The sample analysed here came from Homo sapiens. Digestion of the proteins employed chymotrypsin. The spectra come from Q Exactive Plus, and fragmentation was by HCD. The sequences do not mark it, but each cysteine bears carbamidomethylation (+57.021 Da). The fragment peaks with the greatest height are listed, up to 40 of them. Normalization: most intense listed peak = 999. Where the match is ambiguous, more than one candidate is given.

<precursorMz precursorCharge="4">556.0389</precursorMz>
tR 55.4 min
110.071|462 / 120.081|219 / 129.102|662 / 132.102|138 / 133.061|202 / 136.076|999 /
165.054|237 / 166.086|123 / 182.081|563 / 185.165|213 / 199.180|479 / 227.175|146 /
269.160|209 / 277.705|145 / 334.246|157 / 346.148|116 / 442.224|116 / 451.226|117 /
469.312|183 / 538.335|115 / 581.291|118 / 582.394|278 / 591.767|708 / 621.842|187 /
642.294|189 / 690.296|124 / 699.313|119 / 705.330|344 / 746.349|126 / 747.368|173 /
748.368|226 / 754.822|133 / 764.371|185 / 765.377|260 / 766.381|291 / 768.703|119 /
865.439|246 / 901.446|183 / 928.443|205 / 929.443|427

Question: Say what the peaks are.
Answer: immonium H = 110.071, y1 = 132.102, a2 = 199.180, b2 = 227.175, y2 = 269.160, b4 = 469.312, b5 = 582.394, y10^2 = 591.767, y11^2 = 642.294, y12^2 = 699.313, y6 = 705.330, y13-H2O^2 = 754.822

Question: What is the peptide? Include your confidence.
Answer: IIKNILENTPENHPDHSHL
Confidence in the match: 99%
Alternatives: nothing close